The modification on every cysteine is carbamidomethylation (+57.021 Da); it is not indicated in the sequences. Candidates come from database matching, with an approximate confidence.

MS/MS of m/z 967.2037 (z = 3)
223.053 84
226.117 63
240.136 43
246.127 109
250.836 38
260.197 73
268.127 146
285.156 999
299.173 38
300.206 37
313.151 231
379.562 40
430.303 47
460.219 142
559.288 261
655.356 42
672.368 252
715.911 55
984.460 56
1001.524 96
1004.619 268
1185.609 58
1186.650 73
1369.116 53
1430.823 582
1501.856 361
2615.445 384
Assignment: NGIPSQFVLSQNIAPDLTPSKYVGILK (prob. 0.60); something else (prob. 0.40)
Observed mass: 2898.589 Da
Fragment annotation:
mz,ion
260.20,y2
268.13,b3-NH3
285.16,b3
299.17,int NIA
313.15,int PSQ
430.30,y4
460.22,int PSQF
559.29,int PSQFV
672.37,int PSQFVL
715.91,y13++
1004.62,y9
1430.82,y13
1501.86,y14
2615.45,y24

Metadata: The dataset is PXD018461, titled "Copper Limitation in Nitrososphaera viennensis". The sample comes from Nitrososphaera viennensis EN76. Experimental condition: strain: EN76; material: cells; treatment: copper limitation (TETA chelator); time: 13 days; extract: TRIzol protein extract. Peptides were produced with trypsin as the protease. Instrument | Q Exactive Plus. Peaks come from MaxQuant's processed lists, in which most multiply charged fragments are given as 1+.